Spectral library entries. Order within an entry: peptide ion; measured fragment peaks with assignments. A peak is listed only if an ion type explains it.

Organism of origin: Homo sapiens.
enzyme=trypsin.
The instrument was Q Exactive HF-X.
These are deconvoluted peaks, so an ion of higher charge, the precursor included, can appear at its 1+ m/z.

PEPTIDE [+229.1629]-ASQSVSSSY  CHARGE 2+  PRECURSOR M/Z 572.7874
101.071 9 imm Q
136.076 26 imm Y
147.076 7 internal SS-CO
157.061 10 internal SS-H2O
159.113 7 internal SV-CO
169.097 8 internal SV-H2O
175.071 14 internal SS
182.081 50 y1
187.108 5 internal SV
230.170 73 intact tag
251.102 12 y2-H2O
269.113 29 y2
301.207 16 b1
388.239 10 b2
488.303 5 a3
516.298 43 b3
575.336 10 a4
585.320 36 b4-H2O
603.330 100 b4
674.404 17 a5
684.386 5 b5-H2O
702.399 27 b5
771.419 8 b6-H2O
789.431 18 b6
858.452 13 b7-H2O
Assignment confidence: 99%

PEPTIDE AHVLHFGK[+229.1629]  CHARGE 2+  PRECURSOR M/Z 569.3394
110.071 91 imm H
120.081 2 imm F
181.109 18 a2
185.165 11 internal VL-CO
209.104 13 b2
213.160 14 internal VL
230.170 16 intact tag
257.140 11 internal HF-CO
285.135 14 internal HF
376.276 12 y1
393.261 19 a4
421.256 12 b4
433.298 66 y2
530.320 10 a5
558.315 5 b5
580.366 100 y3
677.387 1 a6
699.414 1 y4-H2O
705.385 1 b6
717.425 81 y4
1137.676 4 prec
Assignment confidence: 95%

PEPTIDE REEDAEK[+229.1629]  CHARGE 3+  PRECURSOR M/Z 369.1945
102.055 27 imm E
112.087 6 imm R-NH3
173.092 2 internal AE-CO
201.087 1 internal AE
230.170 14 intact tag
244.158 7 y2-H2O^2
269.124 4 b2-NH3
286.151 10 b2
376.276 71 y1
387.199 14 a3
398.167 3 b3-NH3
415.194 17 b3
487.308 21 y2-H2O
505.319 25 y2
512.209 4 b4-H2O
513.194 8 b4-NH3
530.221 100 b4
573.264 2 a5
576.358 1 y3
583.247 1 b5-H2O
601.257 11 b5
Assignment confidence: 99%

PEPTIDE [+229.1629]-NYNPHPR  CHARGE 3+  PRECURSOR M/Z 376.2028
110.071 25 imm H
112.087 7 imm R-NH3
136.076 21 imm Y
158.093 8 y1-NH3
175.119 42 y1
205.119 3 y3^2
207.124 3 internal PH-CO
230.170 36 intact tag
235.119 11 internal PH
253.646 4 y4^2
255.145 7 y2-NH3
272.172 45 y2
316.218 17 a1
332.172 13 internal PHP
344.213 100 b1
409.230 7 y3
419.706 2 b5-NH3^2
479.282 11 a2
506.284 17 y4
507.277 20 b2
593.325 4 a3
621.320 14 b3
Assignment confidence: 99%

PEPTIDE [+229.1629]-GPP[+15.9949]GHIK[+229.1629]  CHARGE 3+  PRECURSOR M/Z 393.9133
110.071 100 imm H
223.155 5 internal HI-CO
230.170 35 intact tag
251.148 3 internal HI
268.129 2 internal PP[+15.9949]G
287.192 29 b1
359.249 2 y1-NH3
376.276 58 y1
384.244 9 b2
489.360 44 y2
497.292 5 b3
526.319 17 a4
536.305 2 b4-H2O
554.314 75 b4
626.419 9 y3
663.377 21 a5
683.440 3 y4
691.372 13 b5
796.487 5 y5
893.540 5 y6
Assignment confidence: 90%

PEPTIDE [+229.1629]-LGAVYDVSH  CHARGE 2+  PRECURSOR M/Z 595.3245
110.071 62 imm H
136.076 20 imm Y
156.077 100 y1
187.108 2 internal VS
225.098 25 y2-H2O
228.134 2 internal GAV
230.170 46 intact tag
243.109 38 y2
279.098 7 internal YD
315.259 9 a1
342.177 4 y3
343.254 14 b1
378.166 2 internal VYD
400.276 8 b2
443.318 8 a3
457.204 2 y4
471.313 35 b3
542.387 8 a4
570.381 38 b4
705.448 3 a5
733.445 10 b5
848.472 83 b6
919.547 3 a7
947.540 6 b7
1006.576 2 a8
1016.562 3 b8-H2O
1034.572 2 b8
Assignment confidence: 99%